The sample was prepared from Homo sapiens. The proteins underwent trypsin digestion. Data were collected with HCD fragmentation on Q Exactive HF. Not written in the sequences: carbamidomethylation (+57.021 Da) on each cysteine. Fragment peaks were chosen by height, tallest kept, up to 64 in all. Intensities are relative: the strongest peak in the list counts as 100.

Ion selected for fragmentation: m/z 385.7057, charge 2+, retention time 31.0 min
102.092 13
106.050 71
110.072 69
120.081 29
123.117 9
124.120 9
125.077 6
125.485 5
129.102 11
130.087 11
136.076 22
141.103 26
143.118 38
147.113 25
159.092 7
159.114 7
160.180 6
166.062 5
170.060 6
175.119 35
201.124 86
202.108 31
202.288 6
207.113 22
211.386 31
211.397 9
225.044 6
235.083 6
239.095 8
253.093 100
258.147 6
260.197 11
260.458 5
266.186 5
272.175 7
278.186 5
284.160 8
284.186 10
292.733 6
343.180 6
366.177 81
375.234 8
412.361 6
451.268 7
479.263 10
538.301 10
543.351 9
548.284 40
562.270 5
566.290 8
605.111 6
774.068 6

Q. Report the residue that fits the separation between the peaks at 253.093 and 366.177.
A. Peak-to-peak difference 113.084; matches leucine or isoleucine (L/I), residue mass 113.084.

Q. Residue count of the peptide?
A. It has 7 residues.

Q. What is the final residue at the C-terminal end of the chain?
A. Serine (S)

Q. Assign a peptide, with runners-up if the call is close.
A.
1. DHLLSVS | 0.95

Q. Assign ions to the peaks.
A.
106.050 y1
253.093 b2
366.177 b3
479.263 b4
566.290 b5
235.083 b2-H2O
548.284 b5-H2O
451.268 a4
538.301 a5
110.072 H immonium

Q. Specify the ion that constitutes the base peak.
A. The peak at m/z 253.093 is b2: the first 2 residues (DH), charge 1+.

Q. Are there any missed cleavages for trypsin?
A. There are none.

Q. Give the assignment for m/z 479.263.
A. At m/z 479.263: b4, corresponding to the first 4 residues (DHLL), charge 1+.

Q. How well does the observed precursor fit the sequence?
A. Calculated m/z: 385.7058; error: -0.2 ppm.